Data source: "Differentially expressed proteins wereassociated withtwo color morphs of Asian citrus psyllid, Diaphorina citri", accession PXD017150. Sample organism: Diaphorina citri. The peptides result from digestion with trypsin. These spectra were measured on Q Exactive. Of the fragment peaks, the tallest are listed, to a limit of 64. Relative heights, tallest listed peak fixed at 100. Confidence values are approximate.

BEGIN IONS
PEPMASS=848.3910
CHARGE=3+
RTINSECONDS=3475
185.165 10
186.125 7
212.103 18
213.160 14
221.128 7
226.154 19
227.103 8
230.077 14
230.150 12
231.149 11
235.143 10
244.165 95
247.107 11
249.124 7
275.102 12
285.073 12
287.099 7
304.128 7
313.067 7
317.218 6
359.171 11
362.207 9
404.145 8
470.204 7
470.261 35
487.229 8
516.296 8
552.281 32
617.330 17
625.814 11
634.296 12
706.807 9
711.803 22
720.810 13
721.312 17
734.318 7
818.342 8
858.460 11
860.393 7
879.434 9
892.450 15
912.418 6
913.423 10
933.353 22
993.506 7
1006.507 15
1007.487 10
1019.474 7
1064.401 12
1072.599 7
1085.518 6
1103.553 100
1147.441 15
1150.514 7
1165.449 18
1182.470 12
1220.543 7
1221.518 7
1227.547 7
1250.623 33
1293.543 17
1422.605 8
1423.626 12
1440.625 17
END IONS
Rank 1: [Gln->pyro-Glu]-QYGGDGKEDMTKFPNFQFPEPK (99%)
Mods: cyclisation to pyroglutamate on the N-terminus
Elemental formula: C116H163N27O36S
Theoretical neutral mass: 2542.1475 Da
Precursor error: +1.5 ppm
Matched intensity: 72%
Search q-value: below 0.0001
Taxon: Diaphorina citri
Measured neutral mass: 2542.151 Da
Residues whose order the peaks leave open: Q1-Y2, G3-E8, F16-Q17, P19-E20, P21-K22
Fragment matches:
- GK internal, 186.125
- PN internal, 212.103
- y2-H2O, 226.154
- PE internal, 227.103
- GGD internal, 230.077
- TK internal, 230.150
- y2, 244.165
- a2, 247.107
- b2, 275.102
- GGDG internal, 287.099
- a3, 304.128
- FPN internal, 359.171
- y4, 470.261
- PNFQ internal, 487.229
- y9++, 552.281
- y5, 617.330
- y10++, 625.814
- PNFQF internal, 634.296
- b13-H2O++, 711.803
- b13++, 720.810
- b13++ isotope, 721.312
- b8, 818.342
- y7, 892.450
- b9, 933.353
- y8, 1006.507
- b10, 1064.401
- y9, 1103.553
- b11-H2O, 1147.441
- b20++, 1150.514
- b11, 1165.449
- y10, 1250.623
- b12, 1293.543
- b13-H2O, 1422.605
- b13, 1440.625